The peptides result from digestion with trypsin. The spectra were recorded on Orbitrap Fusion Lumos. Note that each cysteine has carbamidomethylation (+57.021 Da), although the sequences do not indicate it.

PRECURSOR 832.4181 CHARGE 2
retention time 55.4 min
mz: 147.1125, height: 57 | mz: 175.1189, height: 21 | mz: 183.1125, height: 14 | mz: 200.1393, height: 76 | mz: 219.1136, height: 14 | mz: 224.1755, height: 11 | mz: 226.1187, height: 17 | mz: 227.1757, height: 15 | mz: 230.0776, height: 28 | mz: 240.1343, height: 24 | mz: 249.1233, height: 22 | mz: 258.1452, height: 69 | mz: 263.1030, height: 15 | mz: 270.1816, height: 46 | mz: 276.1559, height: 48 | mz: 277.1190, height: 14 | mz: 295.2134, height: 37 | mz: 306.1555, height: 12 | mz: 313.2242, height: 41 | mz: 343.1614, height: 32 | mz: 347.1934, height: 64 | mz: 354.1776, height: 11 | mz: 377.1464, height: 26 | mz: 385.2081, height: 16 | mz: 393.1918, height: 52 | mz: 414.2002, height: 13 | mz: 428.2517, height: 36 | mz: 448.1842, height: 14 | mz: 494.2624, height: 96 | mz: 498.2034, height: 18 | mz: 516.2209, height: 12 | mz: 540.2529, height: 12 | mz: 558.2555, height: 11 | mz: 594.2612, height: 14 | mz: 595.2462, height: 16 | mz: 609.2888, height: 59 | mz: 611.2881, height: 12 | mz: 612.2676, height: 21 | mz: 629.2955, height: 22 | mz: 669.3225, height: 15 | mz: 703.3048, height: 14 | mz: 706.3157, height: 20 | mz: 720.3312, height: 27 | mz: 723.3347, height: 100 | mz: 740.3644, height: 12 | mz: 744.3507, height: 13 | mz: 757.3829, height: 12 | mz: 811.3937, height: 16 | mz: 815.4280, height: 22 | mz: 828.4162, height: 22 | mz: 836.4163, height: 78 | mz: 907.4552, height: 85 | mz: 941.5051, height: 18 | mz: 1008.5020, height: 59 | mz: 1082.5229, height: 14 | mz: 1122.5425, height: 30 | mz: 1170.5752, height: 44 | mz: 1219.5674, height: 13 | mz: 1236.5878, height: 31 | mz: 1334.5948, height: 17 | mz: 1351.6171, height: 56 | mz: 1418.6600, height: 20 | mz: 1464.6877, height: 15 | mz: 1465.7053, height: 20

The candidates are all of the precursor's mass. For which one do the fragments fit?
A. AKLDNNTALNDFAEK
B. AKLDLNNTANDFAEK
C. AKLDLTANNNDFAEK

Candidate A: AKLDNNTALNDFAEK. Count the b and y ions that match: 20 for A, 15 for B and 14 for C.

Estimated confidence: 99%
Explained peaks:
* 147.1125 = y_1+
* 276.1559 = y_2+
* 347.1934 = y_3+
* 494.2624 = y_4+
* 609.2888 = y_5+
* 723.3347 = y_6+
* 836.4163 = y_7+
* 907.4552 = y_8+
* 1008.5020 = y_9+
* 1122.5425 = y_10+
* 1236.5878 = y_11+
* 1351.6171 = y_12+
* 1464.6877 = y_13+
* 200.1393 = b_2+
* 313.2242 = b_3+
* 428.2517 = b_4+
* 757.3829 = b_7+
* 828.4162 = b_8+
* 941.5051 = b_9+
* 1170.5752 = b_11+
* 258.1452 = y_2-H2O+
* 1219.5674 = y_11-NH3+
* 1334.5948 = y_12-NH3+
* 183.1125 = b_2-NH3+
* 295.2134 = b_3-H2O+
* 740.3644 = b_7-NH3+
* 811.3937 = b_8-NH3+
* 219.1136 = internal-FA
* 230.0776 = internal-DN
* 263.1030 = internal-DF
* 343.1614 = internal-LDN
* 377.1464 = internal-NDF
* 414.2002 = internal-ALND
* 448.1842 = internal-NDFA